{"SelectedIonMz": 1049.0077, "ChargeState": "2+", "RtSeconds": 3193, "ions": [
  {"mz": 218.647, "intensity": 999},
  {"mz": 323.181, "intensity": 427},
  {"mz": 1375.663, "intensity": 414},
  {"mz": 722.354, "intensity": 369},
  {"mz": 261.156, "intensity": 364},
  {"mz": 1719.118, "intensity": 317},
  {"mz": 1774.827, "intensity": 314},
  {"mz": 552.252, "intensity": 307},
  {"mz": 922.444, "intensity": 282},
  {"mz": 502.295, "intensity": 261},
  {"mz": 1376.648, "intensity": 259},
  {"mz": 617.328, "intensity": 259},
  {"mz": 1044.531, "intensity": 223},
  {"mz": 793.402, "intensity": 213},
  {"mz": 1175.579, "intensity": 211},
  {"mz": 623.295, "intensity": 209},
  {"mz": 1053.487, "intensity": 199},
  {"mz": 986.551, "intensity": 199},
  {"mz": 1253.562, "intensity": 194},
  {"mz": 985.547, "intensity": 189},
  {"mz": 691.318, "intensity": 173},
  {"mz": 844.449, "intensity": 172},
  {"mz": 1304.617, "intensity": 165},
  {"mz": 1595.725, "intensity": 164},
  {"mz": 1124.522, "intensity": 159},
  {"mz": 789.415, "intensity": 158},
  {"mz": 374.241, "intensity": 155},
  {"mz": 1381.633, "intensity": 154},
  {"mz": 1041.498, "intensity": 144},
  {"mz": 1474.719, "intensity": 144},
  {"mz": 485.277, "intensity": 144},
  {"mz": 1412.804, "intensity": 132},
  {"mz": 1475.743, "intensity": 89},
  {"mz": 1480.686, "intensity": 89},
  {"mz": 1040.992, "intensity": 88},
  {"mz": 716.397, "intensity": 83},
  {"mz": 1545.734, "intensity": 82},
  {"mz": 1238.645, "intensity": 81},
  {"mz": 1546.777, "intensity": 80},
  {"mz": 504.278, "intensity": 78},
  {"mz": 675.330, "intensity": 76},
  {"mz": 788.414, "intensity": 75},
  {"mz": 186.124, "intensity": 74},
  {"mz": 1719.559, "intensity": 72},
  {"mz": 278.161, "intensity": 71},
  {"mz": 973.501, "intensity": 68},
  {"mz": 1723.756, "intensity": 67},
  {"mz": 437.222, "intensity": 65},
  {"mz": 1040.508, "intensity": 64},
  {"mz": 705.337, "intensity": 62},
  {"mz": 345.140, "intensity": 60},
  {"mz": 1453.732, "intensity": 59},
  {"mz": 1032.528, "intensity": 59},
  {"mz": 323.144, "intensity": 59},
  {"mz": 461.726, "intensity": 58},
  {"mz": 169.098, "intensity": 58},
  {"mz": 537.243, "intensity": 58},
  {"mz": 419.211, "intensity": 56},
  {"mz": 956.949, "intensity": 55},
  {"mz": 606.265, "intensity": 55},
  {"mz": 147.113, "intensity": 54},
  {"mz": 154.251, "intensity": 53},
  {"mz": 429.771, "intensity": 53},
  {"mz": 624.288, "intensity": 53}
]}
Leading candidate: (cam)-KHNDAVAEMAEQVDQLNK
Conf.: moderate
Next best: K(cam)HNDAVAEMAEQVDQLNK (very low)
The doubt is over which residue is modified.
Observed mass: 2096.001 Da
Peak labels (first sequence): y1 = 147.113 | y2 = 261.156 | y3 = 374.241 | y4 = 502.295 | y5 = 617.328 | y6 = 716.397 | y7 = 844.449 | y8 = 973.501 | y9 = 1044.531 | y10 = 1175.579 | y11 = 1304.617 | y12 = 1375.663 | y13 = 1474.719 | y14 = 1545.734 | y16 = 1774.827 | b1 = 186.124 | b2 = 323.181 | b3 = 437.222 | b4 = 552.252 | b5 = 623.295 | b6 = 722.354 | b7 = 793.402 | b8 = 922.444 | b9 = 1053.487 | b10 = 1124.522 | b11 = 1253.562 | b12 = 1381.633 | b12(2+) = 691.318 | b13 = 1480.686 | b14 = 1595.725 | b15 = 1723.756 | y4-NH3 = 485.277 | b3-H2O = 419.211 | b5-NH3 = 606.265 | b6-NH3 = 705.337 | precursor-NH3(2+) = 1040.508

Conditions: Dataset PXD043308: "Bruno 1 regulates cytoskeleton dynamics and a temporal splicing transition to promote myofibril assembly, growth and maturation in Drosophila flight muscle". Sample: Drosophila melanogaster. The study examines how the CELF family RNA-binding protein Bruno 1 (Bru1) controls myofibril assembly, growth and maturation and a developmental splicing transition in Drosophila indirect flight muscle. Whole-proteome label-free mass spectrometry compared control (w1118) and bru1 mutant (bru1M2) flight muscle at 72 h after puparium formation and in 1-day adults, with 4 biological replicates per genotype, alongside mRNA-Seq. Protease: trypsin. Precursors were fragmented using HCD; instrument: Q Exactive HF.